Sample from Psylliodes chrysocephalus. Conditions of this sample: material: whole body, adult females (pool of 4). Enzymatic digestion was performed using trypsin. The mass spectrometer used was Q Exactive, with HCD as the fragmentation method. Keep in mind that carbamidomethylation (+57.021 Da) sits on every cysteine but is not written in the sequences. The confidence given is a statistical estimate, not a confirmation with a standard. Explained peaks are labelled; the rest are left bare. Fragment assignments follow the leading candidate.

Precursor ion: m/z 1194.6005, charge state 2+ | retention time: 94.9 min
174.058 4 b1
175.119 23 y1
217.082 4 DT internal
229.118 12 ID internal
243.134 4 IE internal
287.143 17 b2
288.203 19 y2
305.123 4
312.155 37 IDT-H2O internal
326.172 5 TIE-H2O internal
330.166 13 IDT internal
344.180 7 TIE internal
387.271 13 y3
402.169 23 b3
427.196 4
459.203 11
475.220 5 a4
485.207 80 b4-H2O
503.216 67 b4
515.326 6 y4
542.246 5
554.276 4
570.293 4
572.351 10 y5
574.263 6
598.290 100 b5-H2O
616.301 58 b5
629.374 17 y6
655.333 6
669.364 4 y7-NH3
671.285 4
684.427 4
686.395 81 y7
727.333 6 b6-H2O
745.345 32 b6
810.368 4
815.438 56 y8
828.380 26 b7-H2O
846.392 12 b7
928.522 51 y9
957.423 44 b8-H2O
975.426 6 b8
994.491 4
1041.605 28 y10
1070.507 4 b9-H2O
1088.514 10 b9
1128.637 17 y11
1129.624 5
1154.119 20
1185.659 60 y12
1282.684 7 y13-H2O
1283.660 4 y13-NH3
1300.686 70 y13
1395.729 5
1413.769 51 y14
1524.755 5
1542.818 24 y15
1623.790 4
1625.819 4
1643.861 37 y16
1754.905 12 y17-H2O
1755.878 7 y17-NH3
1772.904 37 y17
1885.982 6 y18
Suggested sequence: [Acetyl]-MIDTIETEIDGSLLEGGGQVLR
Match confidence: confident, 99%
Calculated mass: 2387.1890 Da
Mass error: -1.1 ppm
Share of listed intensity explained: 92%
Bond coverage: 21 of 21
Order taken from the database: none